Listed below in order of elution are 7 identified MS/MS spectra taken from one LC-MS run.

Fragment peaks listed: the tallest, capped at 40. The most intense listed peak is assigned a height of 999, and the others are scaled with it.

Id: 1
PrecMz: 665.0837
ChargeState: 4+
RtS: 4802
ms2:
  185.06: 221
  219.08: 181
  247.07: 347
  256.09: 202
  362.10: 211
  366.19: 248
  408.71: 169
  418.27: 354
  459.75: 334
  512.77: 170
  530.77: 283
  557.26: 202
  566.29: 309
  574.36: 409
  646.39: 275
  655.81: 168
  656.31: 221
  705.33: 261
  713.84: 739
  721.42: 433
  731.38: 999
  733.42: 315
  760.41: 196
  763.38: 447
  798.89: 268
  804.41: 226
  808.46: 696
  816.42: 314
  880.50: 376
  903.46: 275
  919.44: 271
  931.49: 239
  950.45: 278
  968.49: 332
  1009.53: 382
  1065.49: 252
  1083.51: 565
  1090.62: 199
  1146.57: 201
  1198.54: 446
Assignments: 705.33 = y5 | 804.41 = y6 | 919.44 = y7 | 557.26 = y9++ | 713.84 = y12++ | 763.38 = y13++ | 798.89 = y14++ | 760.41 = b7 | 530.77 = b9++ | 566.29 = b10++
Likeliest peptide: KRAEAFGWNAVVVDGHDVEQIC[Carbamidomethyl]R as its M+1 isotope
Chance of being right: 0.90
PTMs: carbamidomethylation on C22 | Molecular formula: C115H178N36O35S | Theoretical neutral mass: 2655.2976 Da | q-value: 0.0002 | Protein: transketolase (NEMVEDRAFT_v1g162417, A7RT86)

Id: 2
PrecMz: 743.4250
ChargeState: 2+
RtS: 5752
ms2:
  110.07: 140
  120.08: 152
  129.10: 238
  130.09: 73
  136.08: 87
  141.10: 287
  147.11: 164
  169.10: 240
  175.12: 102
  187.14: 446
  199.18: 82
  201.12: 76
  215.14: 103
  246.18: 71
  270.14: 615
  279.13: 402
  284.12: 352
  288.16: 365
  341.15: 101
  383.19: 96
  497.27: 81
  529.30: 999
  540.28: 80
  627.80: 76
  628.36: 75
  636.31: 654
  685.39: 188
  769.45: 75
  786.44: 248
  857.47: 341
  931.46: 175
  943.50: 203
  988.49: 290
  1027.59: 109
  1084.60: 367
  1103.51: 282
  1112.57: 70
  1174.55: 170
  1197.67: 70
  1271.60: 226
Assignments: 147.11 = y1 | 246.18 = y2 | 529.30 = y5 | 685.39 = y7 | 786.44 = y8 | 1027.59 = y11 | 1084.60 = y12 | 288.16 = b3 | 628.36 = b7 | 857.47 = b10 | 129.10 = y1-H2O | 130.09 = y1-NH3 | 270.14 = b3-H2O | 497.27 = b6-H2O | 201.12 = internal SL | 284.12 = internal PGE | 383.19 = internal VPGE
Likeliest peptide: SSLLGGLATGVPGEVK as its M+1 isotope
Chance of being right: 0.99
PTMs: none | Molecular formula: C65H113N17O22 | Theoretical neutral mass: 1483.8246 Da | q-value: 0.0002 | Protein: Gamma-glutamyltransferase (NEMVEDRAFT_v1g112072, A7SBB1)

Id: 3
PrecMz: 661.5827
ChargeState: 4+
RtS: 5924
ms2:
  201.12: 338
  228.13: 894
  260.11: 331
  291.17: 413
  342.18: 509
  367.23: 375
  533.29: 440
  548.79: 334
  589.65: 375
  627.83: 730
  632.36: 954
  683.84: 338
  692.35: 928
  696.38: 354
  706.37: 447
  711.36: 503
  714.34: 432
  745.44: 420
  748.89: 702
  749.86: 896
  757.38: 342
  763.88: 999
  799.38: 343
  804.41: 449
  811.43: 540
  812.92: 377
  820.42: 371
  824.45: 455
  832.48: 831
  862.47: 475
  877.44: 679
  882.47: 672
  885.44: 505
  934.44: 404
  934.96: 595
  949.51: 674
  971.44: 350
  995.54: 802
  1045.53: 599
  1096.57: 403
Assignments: 971.44 = y9 | 714.34 = y13++ | 749.86 = y14++ | 799.38 = y15++ | 811.43 = b7 | 882.47 = b8 | 1045.53 = b9 | 201.12 = a2
Likeliest peptide: DLRLPTDAYVAVEEVHDDGTPTTK as its M+1 isotope
Chance of being right: 0.90
PTMs: none | Molecular formula: C114H180N30O42 | Theoretical neutral mass: 2641.2871 Da | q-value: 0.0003 | Protein: 26S proteasome non-ATPase regulatory subunit 7 (NEMVEDRAFT_v1g161920, A7RRK5)

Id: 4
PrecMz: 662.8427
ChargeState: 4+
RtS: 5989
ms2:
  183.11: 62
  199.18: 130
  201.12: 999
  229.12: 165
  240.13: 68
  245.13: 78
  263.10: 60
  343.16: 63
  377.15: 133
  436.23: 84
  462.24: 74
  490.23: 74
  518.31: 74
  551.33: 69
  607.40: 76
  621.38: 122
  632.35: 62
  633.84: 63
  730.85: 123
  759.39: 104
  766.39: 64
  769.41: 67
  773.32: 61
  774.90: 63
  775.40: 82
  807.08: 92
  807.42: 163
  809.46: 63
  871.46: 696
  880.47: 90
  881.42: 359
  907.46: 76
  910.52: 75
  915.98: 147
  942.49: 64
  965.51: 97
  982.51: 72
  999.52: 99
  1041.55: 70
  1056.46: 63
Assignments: 871.46 = y8 | 436.23 = y8++ | 999.52 = y9 | 915.98 = y16++ | 965.51 = y17++ | 807.08 = y21+++ | 633.84 = y22++++ | 229.12 = b2 | 907.46 = y16-NH3++ | 201.12 = a2 | 263.10 = internal FD | 343.16 = internal DNL | 377.15 = internal FDN | 490.23 = internal IFDN | 807.42 = y21+++ 13C
Likeliest peptide: DIFDNLVAFKENNKQPISAEAQR as its M+1 isotope
Chance of being right: 0.85
PTMs: none | Molecular formula: C116H183N33O38 | Theoretical neutral mass: 2646.3402 Da | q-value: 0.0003 | Protein: Peptidase M3A/M3B catalytic domain-containing protein (NEMVEDRAFT_v1g178888, A7RJZ8)

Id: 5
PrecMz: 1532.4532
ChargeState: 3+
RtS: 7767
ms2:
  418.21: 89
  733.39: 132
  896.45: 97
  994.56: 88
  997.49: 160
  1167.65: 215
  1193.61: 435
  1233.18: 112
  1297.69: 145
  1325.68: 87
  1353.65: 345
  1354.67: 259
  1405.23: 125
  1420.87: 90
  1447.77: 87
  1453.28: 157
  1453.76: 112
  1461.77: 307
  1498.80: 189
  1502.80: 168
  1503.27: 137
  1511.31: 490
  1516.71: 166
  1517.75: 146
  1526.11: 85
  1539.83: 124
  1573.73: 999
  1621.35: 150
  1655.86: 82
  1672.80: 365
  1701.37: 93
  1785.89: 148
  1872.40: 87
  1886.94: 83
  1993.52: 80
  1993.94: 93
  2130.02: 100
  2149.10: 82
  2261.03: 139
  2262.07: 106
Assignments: 418.21 = y3 | 733.39 = y6 | 896.45 = y7 | 997.49 = y8 | 1193.61 = y10 | 1353.65 = y11 | 1516.71 = y12 | 1573.73 = y13 | 1672.80 = y14 | 1785.89 = y15 | 1886.94 = y16 | 2130.02 = y18 | 2261.03 = y19 | 1872.40 = y32++ | 1420.87 = b13 | 1167.65 = b21++ | 1233.18 = b22++ | 1297.69 = b23++ | 1405.23 = b25++ | 1461.77 = b26++ | 1511.31 = b27++ | 1539.83 = b28++ | 1621.35 = b29++ | 1701.37 = b30++ | 1453.28 = b26-NH3++ | 1502.80 = b27-NH3++ | 1526.11 = parent-H2O+++
Likeliest peptide: GILNLVQISPRTKHENSVFTVMENTLVGYC[Carbamidomethyl]PVTYTTLNER as its M+1 isotope
Chance of being right: 0.90
PTMs: carbamidomethylation on C30 | Molecular formula: C202H325N55O63S2 | Theoretical neutral mass: 4593.3360 Da | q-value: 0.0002 | Protein: Vitellogenin (NEMVEDRAFT_v1g205229, A7S177)

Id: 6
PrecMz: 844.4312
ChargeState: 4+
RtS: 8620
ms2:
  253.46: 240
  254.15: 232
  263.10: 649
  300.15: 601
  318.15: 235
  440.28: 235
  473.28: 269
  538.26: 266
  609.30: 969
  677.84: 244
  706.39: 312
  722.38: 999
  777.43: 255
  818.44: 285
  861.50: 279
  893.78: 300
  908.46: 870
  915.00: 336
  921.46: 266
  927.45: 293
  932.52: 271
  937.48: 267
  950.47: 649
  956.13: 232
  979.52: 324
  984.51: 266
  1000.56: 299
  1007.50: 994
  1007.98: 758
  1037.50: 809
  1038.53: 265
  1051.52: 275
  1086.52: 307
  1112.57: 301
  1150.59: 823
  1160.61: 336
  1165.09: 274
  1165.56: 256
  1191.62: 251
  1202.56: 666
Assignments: 538.26 = y4 | 609.30 = y5 | 722.38 = y6 | 908.46 = y7 | 1037.50 = y8 | 1150.59 = y9 | 950.47 = b17++ | 1007.50 = b18++ | 1112.57 = b20++ | 1160.61 = b21-NH3++
Likeliest peptide: THFIDSESGVELELVDKNPLLEWLANNYK as its M+1 isotope
Chance of being right: 0.90
PTMs: none | Molecular formula: C153H233N37O49 | Theoretical neutral mass: 3372.6878 Da | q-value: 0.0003 | Protein: Eukaryotic peptide chain release factor subunit 1 (NEMVEDRAFT_v1g185421, A7S428)

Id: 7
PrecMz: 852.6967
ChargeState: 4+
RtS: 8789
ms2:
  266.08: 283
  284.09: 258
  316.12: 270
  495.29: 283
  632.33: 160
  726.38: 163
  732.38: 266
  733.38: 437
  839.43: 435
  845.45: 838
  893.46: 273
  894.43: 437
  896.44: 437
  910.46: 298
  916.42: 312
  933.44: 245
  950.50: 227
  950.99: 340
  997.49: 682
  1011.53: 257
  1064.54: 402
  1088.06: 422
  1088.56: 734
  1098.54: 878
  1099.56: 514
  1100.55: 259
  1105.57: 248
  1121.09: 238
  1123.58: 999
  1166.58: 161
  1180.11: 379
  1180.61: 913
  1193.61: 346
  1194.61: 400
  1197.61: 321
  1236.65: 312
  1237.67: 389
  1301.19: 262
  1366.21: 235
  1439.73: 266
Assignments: 495.29 = y4 | 839.43 = y7 | 910.46 = y8 | 1011.53 = y9 | 1098.54 = y10 | 1197.61 = y11 | 893.46 = y16++ | 950.50 = y17++ | 1088.06 = y19++ | 1123.58 = y20++ | 1180.11 = y21++ | 1236.65 = y22++ | 1301.19 = y23++ | 933.44 = b8 | 316.12 = internal NNS | 1088.56 = y19++ 13C | 1180.61 = y21++ 13C
Likeliest peptide: LVNNSFEELIAFQNALKEFVSTANTEYGKK as its M+3 isotope
Chance of being right: 0.90
PTMs: none | Molecular formula: C154H238N38O49 | Theoretical neutral mass: 3403.7300 Da | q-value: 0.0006 | Protein: DNA replication licensing factor MCM3 (NEMVEDRAFT_v1g215383, A7SPE9)

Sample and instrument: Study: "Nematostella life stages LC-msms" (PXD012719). Taxon: Nematostella vectensis. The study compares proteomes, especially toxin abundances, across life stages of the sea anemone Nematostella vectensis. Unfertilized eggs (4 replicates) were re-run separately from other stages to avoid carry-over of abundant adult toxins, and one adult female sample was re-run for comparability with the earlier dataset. The enzyme used for digestion was trypsin. MS/MS on Q Exactive, fragmentation by HCD.